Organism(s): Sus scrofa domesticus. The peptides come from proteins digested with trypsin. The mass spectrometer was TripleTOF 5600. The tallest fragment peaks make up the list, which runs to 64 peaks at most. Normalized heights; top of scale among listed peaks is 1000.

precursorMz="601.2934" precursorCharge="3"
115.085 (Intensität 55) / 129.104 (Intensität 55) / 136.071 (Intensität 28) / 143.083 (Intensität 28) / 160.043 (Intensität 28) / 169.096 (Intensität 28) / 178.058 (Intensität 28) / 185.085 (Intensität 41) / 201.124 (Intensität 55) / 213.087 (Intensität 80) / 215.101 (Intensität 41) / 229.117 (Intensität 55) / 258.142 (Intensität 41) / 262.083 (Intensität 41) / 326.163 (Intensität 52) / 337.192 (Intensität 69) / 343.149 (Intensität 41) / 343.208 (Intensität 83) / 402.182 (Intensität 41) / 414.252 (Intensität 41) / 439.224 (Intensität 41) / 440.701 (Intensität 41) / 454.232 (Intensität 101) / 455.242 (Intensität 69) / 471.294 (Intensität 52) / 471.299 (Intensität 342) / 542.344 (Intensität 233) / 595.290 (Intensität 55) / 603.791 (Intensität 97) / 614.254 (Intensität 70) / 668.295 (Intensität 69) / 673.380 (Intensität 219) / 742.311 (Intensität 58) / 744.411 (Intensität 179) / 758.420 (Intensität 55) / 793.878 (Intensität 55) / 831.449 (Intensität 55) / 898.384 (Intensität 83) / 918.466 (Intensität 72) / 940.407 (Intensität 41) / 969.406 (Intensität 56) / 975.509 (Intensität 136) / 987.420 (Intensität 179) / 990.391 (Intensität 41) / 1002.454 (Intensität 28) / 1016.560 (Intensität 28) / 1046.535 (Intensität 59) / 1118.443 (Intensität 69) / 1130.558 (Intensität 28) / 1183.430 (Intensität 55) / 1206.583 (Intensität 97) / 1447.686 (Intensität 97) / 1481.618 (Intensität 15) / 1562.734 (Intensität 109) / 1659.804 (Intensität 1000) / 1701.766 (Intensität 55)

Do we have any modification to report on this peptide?
Yes. Present: carbamidomethylation on C7.

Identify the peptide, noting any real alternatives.
1) AAPDLQC[+57.0215]AGSSAMAPARK (almost certain)

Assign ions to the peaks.
471.30,y(4)
542.34,y(5)
673.38,y(6)
337.19,y(6)++
744.41,y(7)
831.45,y(8)
918.47,y(9)
975.51,y(10)
1046.54,y(11)
1206.58,y(12)
603.79,y(12)++
1447.69,y(14)
1562.73,y(15)
1659.80,y(16)
143.08,b(2)
115.09,a(2)
595.29,precursor-H2O+++
169.10,int(AP)
201.12,int(DL-CO)
213.09,int(PD)
229.12,int(DL)
402.18,int(LQC[+57.0215])
454.23,int(PDLQ)

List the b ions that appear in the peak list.
b2.

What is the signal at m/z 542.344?
The ion y(5) accounts for m/z 542.344: the last 5 residues (APARK), charge 1+.